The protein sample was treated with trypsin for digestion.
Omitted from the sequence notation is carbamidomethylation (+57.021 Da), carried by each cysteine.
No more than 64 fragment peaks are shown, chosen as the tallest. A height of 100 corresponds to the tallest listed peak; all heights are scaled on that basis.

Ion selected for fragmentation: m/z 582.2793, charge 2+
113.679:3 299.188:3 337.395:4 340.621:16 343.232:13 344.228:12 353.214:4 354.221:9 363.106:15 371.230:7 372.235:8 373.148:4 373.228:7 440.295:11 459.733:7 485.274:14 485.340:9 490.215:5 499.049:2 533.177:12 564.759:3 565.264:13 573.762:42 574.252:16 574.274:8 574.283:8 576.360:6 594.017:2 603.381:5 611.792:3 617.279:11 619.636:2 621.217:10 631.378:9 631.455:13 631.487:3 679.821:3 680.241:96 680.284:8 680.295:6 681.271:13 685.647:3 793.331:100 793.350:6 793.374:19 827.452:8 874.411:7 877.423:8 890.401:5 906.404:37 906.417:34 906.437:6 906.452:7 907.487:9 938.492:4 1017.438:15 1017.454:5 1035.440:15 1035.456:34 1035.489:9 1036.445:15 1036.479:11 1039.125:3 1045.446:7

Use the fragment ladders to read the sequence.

Precursor m/z 582.2793 at 2+ works out to 1162.544 Da neutral mass.

Reading from the C-terminal end, the y series starts at water plus a proton (19.018):
y? 533.177: +514.159 = a gap (residues unknown)
y? 680.241: +147.064 = F
y? 793.331: +113.090 = L/I
y? 906.417: +113.086 = L/I
y? 1035.456: +129.039 = E
Whole peptide (MH+) minus the last y ion: 128.10 = K

Series: b; read from: N-terminus; start: a proton (1.007):
b? 371.230: +370.223 = a gap (residues unknown)
b? 631.378: +260.148 = a gap (could be F + L/I, in either order)
b? 874.411: +243.033 = Y(+79.97)
(MH+ - H2O) less the final b ion: 271.13 = a gap (could be D + R, in either order)

Together the steps give KELLFY(ph){271.13}, with each open stretch written as its mass. Leu and Ile weigh the same, so both are written L.

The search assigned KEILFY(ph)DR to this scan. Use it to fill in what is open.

Gap 271.13 -> DR (271.128)
Whole peptide: calculated 1162.542 Da, measured 1162.544.

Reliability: 99%
Peak identities:
340.621	y(4)^2
343.232	a(3)
353.214	b(3)-H2O
371.230	b(3)
533.177	y(3)
573.762	parent-NH3^2
631.378	b(5)
680.241	y(4)
793.331	y(5)
874.411	b(6)
906.417	y(6)
1017.438	y(7)-H2O
1035.456	y(7)